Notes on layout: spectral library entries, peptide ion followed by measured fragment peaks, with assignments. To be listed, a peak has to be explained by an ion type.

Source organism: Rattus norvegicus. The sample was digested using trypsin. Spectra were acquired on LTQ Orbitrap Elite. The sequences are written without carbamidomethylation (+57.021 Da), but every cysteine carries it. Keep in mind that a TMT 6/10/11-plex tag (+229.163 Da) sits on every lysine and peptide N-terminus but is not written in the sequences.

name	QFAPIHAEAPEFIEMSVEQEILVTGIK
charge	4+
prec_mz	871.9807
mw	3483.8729
#m/e,RelativeIntensity,Annotation
101.071,7,Q immonium
102.055,13,E immonium
104.053,11,M immonium
110.071,11,H immonium
120.081,11,F immonium
227.103,4,int. PE
229.119,8,int. VE
230.114,5,int. EQ-CO
230.171,19,whole tag
240.098,23,int. EQ-H2O
243.134,10,int. IE
258.109,31,int. EQ
358.230,5,b1
369.141,7,int. EQE-H2O
371.193,6,int. QEI
374.171,11,int. PEF
376.276,69,y1
387.152,10,int. EQE
462.269,14,b6²⁺
489.361,33,y2
497.789,13,b7²⁺
546.382,96,y3
562.309,27,b8²⁺
576.335,16,b3
597.828,48,b9²⁺
616.299,8,int. PEFIE
646.356,6,b10²⁺
647.430,100,y4
710.876,52,b11²⁺
746.499,52,y5
784.410,86,b12²⁺
786.472,19,b5
840.952,51,b13²⁺
859.582,38,y6
905.473,71,b14²⁺
923.530,11,b6
970.996,14,b15²⁺
972.666,10,y7
994.564,6,b7
1005.505,35,b16-H2O²⁺
1014.512,13,b16²⁺
1015.012,18,b16²⁺ M+1
1055.040,10,b17-H2O²⁺
1101.708,4,y8
1123.612,14,b8
1128.563,8,b18²⁺
1194.649,30,b9
END
Probability: 0.99

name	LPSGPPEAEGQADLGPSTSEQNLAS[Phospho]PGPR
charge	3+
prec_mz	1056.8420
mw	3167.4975
#m/e,RelativeIntensity,Annotation
155.081,9,int. GP
175.119,6,y1
186.087,16,int. GQ
201.087,7,int. EA
230.170,17,whole tag
257.124,6,int. GQA
272.172,11,y2
297.119,9,int. EGQ-H2O
315.130,8,int. EGQ
315.259,11,a1
324.155,6,int. PPE
343.254,43,b1
372.151,7,int. EQN
426.246,100,y4
495.267,10,y5-H3PO4
527.339,16,b3
566.304,22,y6-H3PO4
584.360,56,b4
593.244,7,y5
664.284,5,y6
679.389,9,y7-H3PO4
681.414,11,b5
711.852,7,y14-H3PO4²⁺
793.431,12,y8-H3PO4
879.516,6,a7
891.409,5,y8
907.508,35,b7
921.490,9,y9-H3PO4
978.546,28,b8
1002.440,5,y9-NH3
1050.533,9,y10-H3PO4
1107.588,26,b9
1137.571,13,y11-H3PO4
1164.610,14,b10
1235.540,5,y11
1238.615,9,y12-H3PO4
1292.669,8,b11
1325.641,6,y13-H3PO4
1422.697,28,y14-H3PO4
1461.717,6,b13-NH3
1478.732,20,b13
1479.724,37,y15-H3PO4
1520.671,6,y14
1577.695,6,y15
1591.820,7,b14
1592.810,9,y16-H3PO4
1648.842,8,b15
1707.835,5,y17-H3PO4
END
Probability: 0.99

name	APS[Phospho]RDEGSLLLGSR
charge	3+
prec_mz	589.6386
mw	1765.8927
#m/e,RelativeIntensity,Annotation
102.055,2,E immonium
158.092,5,y1-NH3
175.119,10,y1
230.170,22,whole tag
245.124,3,y2-NH3
262.151,4,y2
273.212,2,a1
301.207,5,b1
302.146,4,y3-NH3
319.172,4,y3
321.200,3,y6-NH3²⁺
369.708,5,b5-H3PO4²⁺
432.257,6,y4
434.230,3,b6-H3PO4²⁺
545.341,6,y5
556.979,69,parent-H3PO4³⁺
557.314,100,parent-H3PO4³⁺ M+1
562.799,6,b9-H3PO4²⁺
619.342,7,b10-H3PO4²⁺
658.425,2,y6
684.866,3,y13-H3PO4²⁺
685.367,4,y13-H3PO4²⁺ M+1
704.396,3,b12-H3PO4²⁺
802.478,5,y8
931.519,2,y9
END
Probability: 0.99

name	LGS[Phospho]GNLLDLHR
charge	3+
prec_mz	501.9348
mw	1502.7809
#m/e,RelativeIntensity,Annotation
110.071,25,H immonium
156.593,5,y2²⁺
158.092,6,y1-NH3
175.119,50,y1
201.123,3,int. LD-CO
213.134,4,y3²⁺
229.118,3,int. LD
230.170,13,whole tag
251.150,5,int. LH
270.648,5,y4²⁺
295.151,13,y2-NH3
312.178,22,y2
315.259,5,a1
327.190,4,y5²⁺
343.254,13,b1
366.177,8,int. DLH
400.276,10,b2
408.236,6,y3-NH3
425.262,59,y3
469.297,16,b3-H3PO4
479.262,3,int. LDLH
522.279,3,y4-H2O
523.262,8,y4-NH3
526.319,34,b4-H3PO4
540.289,100,y4
635.363,2,y5-H2O
636.345,3,y5-NH3
640.362,86,b5-H3PO4
653.373,55,y5
710.344,7,a5
738.339,29,b5
753.446,15,b6-H3PO4
766.457,8,y6
823.429,5,a6
851.424,6,b6
981.556,3,b8-H3PO4
END
Probability: 0.99